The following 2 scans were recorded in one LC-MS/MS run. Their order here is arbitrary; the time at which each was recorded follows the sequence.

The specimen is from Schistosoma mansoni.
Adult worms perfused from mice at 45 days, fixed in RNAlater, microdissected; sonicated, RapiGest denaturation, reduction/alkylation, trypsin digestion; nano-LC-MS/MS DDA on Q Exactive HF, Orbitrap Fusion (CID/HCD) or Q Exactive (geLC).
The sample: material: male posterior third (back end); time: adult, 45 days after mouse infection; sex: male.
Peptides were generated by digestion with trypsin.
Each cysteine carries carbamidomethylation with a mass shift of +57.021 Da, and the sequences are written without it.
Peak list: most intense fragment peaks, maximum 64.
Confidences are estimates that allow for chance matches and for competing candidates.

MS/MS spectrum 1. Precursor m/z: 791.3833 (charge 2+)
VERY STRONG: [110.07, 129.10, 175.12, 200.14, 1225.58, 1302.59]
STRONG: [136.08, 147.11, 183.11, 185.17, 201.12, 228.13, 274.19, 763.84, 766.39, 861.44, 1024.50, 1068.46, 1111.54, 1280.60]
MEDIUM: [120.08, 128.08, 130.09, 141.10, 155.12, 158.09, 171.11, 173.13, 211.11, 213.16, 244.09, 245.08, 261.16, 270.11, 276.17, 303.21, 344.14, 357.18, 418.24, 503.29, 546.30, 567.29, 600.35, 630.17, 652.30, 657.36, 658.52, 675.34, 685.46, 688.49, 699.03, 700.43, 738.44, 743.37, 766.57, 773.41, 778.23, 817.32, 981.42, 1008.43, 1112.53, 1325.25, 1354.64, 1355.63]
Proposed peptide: NLENSYSVEQN(+0.98)RK (95%)
Matched peaks: y(1)-H2O 129.10, y(1)-NH3 130.09, imm Y 136.08, y(1) 147.11, a(2) 200.14, b(2)-NH3 211.11, b(2) 228.13, y(2) 303.21, b(3) 357.18, y(3) 418.24, y(4) 546.30, y(5) 675.34, y(7) 861.44, y(8) 1024.50, y(9) 1111.54, y(10) 1225.58, y(11) 1354.64, y(11) iso1 1355.63
tR = 33.1 min

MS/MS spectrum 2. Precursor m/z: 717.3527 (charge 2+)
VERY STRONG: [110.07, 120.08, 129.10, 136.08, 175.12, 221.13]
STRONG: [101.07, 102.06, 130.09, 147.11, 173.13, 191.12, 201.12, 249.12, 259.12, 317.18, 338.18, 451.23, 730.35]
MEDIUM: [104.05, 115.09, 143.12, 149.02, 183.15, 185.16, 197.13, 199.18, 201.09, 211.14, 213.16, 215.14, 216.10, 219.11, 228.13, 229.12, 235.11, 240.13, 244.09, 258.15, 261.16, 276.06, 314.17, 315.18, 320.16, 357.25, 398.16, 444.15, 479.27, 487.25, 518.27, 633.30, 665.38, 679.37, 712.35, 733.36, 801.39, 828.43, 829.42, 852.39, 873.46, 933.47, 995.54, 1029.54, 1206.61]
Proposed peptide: TFAELAAPN(+0.98)GQWK (99%)
Matched peaks: imm Q 101.07, imm E 102.06, imm F 120.08, y(1)-H2O 129.10, y(1)-NH3 130.09, y(1) 147.11, a(2) 221.13, int(AAP) 240.13, b(2) 249.12, int(AEL) 314.17, b(3) 320.16, int(PN(+0.98)GQ) 398.16, y(4) 518.27, y(5) 633.30, y(6) 730.35, y(7) 801.39
tR = 110.3 min